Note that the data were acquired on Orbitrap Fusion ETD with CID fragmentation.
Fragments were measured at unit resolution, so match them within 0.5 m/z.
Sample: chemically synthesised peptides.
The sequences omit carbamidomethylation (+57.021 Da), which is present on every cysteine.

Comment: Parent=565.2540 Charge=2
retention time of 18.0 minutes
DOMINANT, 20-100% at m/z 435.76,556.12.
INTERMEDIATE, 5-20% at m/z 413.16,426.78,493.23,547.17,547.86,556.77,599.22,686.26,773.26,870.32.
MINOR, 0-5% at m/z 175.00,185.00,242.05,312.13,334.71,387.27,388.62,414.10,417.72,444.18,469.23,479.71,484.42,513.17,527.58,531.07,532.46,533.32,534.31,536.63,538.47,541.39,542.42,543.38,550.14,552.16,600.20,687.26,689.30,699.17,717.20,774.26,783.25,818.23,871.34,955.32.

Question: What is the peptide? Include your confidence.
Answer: {"GSDPSSWTHR": "99%"}

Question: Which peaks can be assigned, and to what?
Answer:
* 435.76 = y7^2
* 556.12 = precursor-18^2
* 493.23 = y8^2
* 870.32 = y7
* 426.78 = y7-18^2
* 686.26 = y5
* 413.16 = y3
* 599.22 = y4
* 773.26 = y6
* 955.32 = b9
* 717.20 = b7
* 312.13 = y2
* 871.34 = y7 M+1
* 242.05 = b3-18
* 536.63 = y9^2
* 687.26 = y5 M+1
* 774.26 = y6 M+1
* 414.10 = y3 M+1
* 600.20 = y4 M+1

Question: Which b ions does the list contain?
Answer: b7 and b9.

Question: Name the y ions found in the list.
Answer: y2, y3, y4, y5, y6, y7, y8 and y9.